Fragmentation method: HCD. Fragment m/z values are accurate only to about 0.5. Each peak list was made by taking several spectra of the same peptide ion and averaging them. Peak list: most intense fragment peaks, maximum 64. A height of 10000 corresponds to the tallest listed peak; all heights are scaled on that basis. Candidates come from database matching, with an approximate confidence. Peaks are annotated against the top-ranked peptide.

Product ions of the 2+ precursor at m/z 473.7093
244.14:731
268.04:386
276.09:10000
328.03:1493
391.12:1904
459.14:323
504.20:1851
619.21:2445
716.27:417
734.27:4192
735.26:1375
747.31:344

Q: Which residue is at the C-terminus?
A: R (arginine).

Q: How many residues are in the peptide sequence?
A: The peptide is 8 residues long.

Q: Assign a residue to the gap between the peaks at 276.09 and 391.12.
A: Taking the difference yields 115.03, in agreement with aspartate (D), residue mass 115.03.

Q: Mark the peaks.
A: y2 at 276.09, y3 at 391.12, y4 at 504.20, y5 at 619.21, y6 at 734.27, b3 at 328.03, y6-H2O at 716.27, y6 M+1 at 735.26

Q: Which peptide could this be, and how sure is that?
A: DPDDLDTR (high)

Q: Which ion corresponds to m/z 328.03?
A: It is b3 at m/z 328.03: the first 3 residues (DPD), charge 1+.